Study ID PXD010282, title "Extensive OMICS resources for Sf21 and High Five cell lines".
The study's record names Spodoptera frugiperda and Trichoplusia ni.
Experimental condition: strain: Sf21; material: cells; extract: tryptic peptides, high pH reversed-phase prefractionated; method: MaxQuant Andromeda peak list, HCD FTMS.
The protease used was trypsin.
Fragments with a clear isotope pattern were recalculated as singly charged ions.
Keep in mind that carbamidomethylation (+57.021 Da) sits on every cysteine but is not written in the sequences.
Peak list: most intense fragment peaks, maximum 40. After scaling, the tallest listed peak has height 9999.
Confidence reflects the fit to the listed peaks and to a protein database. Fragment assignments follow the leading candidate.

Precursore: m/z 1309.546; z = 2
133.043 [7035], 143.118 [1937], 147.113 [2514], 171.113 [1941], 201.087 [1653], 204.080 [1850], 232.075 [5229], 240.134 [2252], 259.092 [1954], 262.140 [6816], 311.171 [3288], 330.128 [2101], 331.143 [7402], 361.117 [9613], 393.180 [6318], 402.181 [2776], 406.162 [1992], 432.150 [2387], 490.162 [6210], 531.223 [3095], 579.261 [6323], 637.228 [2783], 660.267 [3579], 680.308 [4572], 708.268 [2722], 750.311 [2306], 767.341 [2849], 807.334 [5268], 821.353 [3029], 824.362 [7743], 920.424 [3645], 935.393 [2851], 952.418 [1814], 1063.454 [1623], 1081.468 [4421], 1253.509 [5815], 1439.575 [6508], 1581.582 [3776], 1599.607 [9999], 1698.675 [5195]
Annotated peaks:
y1 +K: 147.113
y2 +D: 262.140
y3 +M: 393.180
y4 +W: 579.261
y5 +T: 680.308
y6 +S: 767.341
y7 +G: 824.362
y8 +Q: 952.418
y9 +E: 1081.468
y11 +GD: 1253.509
y13 +GE: 1439.575
y14 +C: 1599.607
y15 +V: 1698.675
b2 +AV: 171.113
b3 +C: 331.143
b4 +A: 402.181
b5 +E: 531.223
b6 +E: 660.267
b7 +F: 807.334
b8 +L: 920.424
y6-NH3: 750.311
y8-NH3: 935.393
y9-H2O: 1063.454
a2: 143.118
int(AE): 201.087
int(CA-CO): 204.080
int(CA): 232.075
int(EE): 259.092
int(AEE): 330.128
int(CAE): 361.117
int(EEF): 406.162
int(CAEE): 490.162
immonium C(cam): 133.043
Possible peptides:
#1 AVCAEEFLVCGEGDEQGSTWMDK	99%
Calculated monoisotopic mass: 2617.0771 Da | Explained intensity: 88% | Bonds covered: 19 of 22 | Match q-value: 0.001 | Observed mass: 2617.077 Da | Residues whose order the peaks leave open: A1-V2, G11-E12, G13-D14